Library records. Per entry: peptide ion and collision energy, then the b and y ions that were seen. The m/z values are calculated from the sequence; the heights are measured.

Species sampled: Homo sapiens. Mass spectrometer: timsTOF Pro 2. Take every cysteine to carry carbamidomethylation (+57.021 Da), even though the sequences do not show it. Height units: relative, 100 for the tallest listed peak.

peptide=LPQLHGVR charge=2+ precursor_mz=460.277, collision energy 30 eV
331.209 / 49 [y3]; 339.203 / 49 [b3]; 452.287 / 21 [b4]; 468.268 / 75 [y4]; 581.352 / 59 [y5]; 646.367 / 36 [b6]; 709.410 / 100 [y6]; 806.463 / 65 [y7]

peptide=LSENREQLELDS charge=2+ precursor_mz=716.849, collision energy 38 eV
600.310 / 71 [b5]; 857.411 / 100 [b7]; 970.495 / 47 [b8]; 1099.538 / 65 [b9]; 1103.533 / 52 [y9]; 1212.622 / 35 [b10]; 1232.575 / 40 [y10]; 1319.607 / 73 [y11]
1327.649 / 35 [b11]

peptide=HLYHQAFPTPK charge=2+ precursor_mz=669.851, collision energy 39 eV
244.166 / 48 [y2]; 251.150 / 35 [b2]; 345.213 / 30 [y3]; 414.214 / 100 [b3]; 442.266 / 29 [y4]; 660.372 / 33 [y6]; 679.331 / 24 [b5]; 750.368 / 22 [b6]
788.430 / 6 [y7]; 897.437 / 37 [b7]; 925.489 / 24 [y8]; 1088.552 / 47 [y9]; 1095.537 / 34 [b9]; 1192.590 / 27 [b10]; 1201.636 / 4 [y10]